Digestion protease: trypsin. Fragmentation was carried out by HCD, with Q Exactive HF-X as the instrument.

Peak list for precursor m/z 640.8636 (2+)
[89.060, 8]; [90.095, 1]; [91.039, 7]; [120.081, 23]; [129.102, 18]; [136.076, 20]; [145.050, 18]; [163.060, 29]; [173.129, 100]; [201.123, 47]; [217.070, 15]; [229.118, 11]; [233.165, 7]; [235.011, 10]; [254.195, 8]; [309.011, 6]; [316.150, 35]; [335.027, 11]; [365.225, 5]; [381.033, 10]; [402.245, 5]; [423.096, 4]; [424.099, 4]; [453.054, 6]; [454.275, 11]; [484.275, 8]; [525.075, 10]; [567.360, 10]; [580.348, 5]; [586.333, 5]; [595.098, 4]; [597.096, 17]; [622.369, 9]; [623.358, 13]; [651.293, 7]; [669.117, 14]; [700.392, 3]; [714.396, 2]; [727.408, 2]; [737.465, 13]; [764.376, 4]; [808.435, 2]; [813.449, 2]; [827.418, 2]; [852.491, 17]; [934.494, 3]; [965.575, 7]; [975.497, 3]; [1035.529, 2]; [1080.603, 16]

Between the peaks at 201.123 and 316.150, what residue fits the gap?
A residue mass of 115.027, that of aspartate (D), matches the observed gap of 115.027.

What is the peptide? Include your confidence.
- SLDLDGIIAEVK[Label:13C(6)15N(2)] - 99%

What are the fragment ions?
* 254.195 = y2 +VK[Label:13C(6)15N(2)]
* 454.275 = y4 +AE
* 567.360 = y5 +I
* 737.465 = y7 +GI
* 852.491 = y8 +D
* 965.575 = y9 +L
* 1080.603 = y10 +D
* 201.123 = b2 +SL
* 316.150 = b3 +D
* 365.225 = y3-18
* 173.129 = a2
* 229.118 = int LD

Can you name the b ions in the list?
b2 and b3.